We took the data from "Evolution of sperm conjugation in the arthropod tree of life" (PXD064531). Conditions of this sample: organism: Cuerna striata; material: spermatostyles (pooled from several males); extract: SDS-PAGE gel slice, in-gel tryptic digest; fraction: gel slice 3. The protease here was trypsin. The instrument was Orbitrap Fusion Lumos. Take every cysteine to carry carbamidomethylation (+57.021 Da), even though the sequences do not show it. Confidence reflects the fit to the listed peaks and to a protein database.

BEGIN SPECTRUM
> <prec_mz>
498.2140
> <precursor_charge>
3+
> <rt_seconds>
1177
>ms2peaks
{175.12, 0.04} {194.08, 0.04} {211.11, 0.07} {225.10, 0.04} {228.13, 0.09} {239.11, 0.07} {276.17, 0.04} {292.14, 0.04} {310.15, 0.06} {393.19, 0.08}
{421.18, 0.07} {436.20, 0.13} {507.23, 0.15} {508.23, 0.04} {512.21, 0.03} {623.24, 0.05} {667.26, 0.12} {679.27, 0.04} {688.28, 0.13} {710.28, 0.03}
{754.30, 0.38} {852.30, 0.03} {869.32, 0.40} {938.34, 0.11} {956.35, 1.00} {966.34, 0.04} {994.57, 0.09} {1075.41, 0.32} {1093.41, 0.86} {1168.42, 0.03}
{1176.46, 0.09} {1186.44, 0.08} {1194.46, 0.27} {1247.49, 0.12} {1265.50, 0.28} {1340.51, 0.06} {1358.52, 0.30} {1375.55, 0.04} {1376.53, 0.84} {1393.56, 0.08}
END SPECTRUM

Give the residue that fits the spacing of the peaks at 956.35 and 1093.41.
A residue mass of 137.06, that of histidine (H), matches the observed gap of 137.06.

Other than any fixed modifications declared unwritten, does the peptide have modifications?
No.

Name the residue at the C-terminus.
Arginine, R.

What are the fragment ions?
175.12 -> y1, 211.11 -> b2-17, 225.10 -> internal HS, 228.13 -> b2, 239.11 -> internal TH, 276.17 -> y2, 292.14 -> internal ATH-18, 310.15 -> internal ATH, 436.20 -> y3, 507.23 -> y4, 667.26 -> y5, 688.28 -> y12-18^2, 754.30 -> y6, 852.30 -> y7-17, 869.32 -> y7, 938.34 -> y8-18, 956.35 -> y8, 1075.41 -> y9-18, 1093.41 -> y9, 1176.46 -> y10-18, 1194.46 -> y10, 1247.49 -> y11-18, 1265.50 -> y11, 1375.55 -> y12-18, 1376.53 -> y12-17, 1393.56 -> y12

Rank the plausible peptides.
VQATHSDSCACTR 0.99

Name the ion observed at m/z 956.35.
m/z 956.35 represents y8, namely the last 8 residues (SDSCACTR), charge 1+.

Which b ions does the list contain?
b2.